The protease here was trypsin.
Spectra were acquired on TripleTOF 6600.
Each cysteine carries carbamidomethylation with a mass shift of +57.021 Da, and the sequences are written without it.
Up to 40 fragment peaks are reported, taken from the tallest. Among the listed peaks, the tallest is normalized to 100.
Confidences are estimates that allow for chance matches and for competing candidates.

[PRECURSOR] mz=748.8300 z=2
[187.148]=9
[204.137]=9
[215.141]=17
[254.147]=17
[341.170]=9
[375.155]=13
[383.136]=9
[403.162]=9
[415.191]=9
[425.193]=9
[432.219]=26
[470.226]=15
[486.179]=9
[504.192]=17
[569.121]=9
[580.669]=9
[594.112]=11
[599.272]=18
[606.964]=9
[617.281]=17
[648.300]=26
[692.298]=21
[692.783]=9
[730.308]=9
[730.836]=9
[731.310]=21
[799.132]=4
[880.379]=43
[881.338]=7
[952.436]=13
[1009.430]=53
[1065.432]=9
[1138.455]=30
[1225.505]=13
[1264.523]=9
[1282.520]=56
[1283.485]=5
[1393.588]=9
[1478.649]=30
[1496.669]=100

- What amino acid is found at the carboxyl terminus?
  Lysine (K)

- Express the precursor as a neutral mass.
  Applying (m/z − 1.00728) × 2 yields 1495.645 Da.

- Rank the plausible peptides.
  1. LTGSEEMTSENNGK 99%

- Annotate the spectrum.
  y2 204.137, b2 215.141, b3-H2O 254.147, int TGSE 375.155, y4-NH3 415.191, y4 432.219, b5-H2O 470.226, b6-H2O 599.272, b6 617.281, y6 648.300, y13²⁺ 692.298, b7-H2O 730.308, y8 880.379, y9 1009.430, b10 1065.432, y10 1138.455, y11 1225.505, y12-H2O 1264.523, y12 1282.520, parent 1496.669

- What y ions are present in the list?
  y2, y4, y6, y8, y9, y10, y11, y12 and y13.

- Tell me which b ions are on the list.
  b2, b6 and b10.

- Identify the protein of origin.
  Glutamate decarboxylase (CEY00_Acc24245, A0A2R6Q1L3), residues 455 to 468.

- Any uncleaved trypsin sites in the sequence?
  None were missed.